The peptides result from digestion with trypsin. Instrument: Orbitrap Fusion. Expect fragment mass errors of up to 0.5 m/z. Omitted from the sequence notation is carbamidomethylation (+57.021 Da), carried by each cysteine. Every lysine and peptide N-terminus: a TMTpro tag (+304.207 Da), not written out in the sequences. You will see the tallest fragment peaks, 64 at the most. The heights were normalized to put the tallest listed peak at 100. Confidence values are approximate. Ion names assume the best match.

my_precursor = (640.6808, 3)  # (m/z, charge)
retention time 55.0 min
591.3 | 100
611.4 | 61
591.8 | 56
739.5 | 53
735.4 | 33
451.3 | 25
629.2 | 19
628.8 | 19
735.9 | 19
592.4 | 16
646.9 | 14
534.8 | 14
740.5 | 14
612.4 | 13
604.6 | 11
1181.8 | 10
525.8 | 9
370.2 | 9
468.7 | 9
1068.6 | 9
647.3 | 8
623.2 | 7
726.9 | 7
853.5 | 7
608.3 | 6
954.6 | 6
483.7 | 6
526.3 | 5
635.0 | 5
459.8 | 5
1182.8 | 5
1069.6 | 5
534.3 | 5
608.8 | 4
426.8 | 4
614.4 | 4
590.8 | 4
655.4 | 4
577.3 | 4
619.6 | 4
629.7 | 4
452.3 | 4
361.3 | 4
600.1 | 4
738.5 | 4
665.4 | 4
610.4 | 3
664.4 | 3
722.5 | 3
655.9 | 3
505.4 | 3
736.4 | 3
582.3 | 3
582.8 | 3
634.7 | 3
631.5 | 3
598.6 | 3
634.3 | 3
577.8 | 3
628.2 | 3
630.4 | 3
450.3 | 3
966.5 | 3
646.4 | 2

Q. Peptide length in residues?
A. The peptide is 11 residues long.

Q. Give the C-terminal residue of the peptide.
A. The residue is lysine (K).

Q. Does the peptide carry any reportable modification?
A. No, none to report.

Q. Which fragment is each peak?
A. 451.3 y1; 611.4 y2; 739.5 y3; 370.2 y3^2; 966.5 y5; 534.3 y6^2; 628.8 y8^2; 505.4 b2; 665.4 b3; 853.5 b5; 954.6 b6; 1068.6 b7; 1181.8 b8; 591.3 b8^2; 655.4 b9^2; 735.4 b10^2; 722.5 y3-NH3; 647.3 b3-H2O; 468.7 b6-H2O^2; 452.3 y1 isotope; 612.4 y2 isotope; 740.5 y3 isotope; 1069.6 b7 isotope; 1182.8 b8 isotope

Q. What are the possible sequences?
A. SICSTTNIQCK
Conf.: near certain, 99%

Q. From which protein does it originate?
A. Ribonuclease 4 (RAB1, W0UVA6), residues 83 to 93; it is shared, with other genes numbering 1.

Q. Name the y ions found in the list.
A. y1, y2, y3, y5, y6 and y8.

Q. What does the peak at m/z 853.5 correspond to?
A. The ion b5 gives the peak at m/z 853.5; it corresponds to the first 5 residues (SICST), charge 1+.

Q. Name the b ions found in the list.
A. b2, b3, b5, b6, b7, b8, b9 and b10.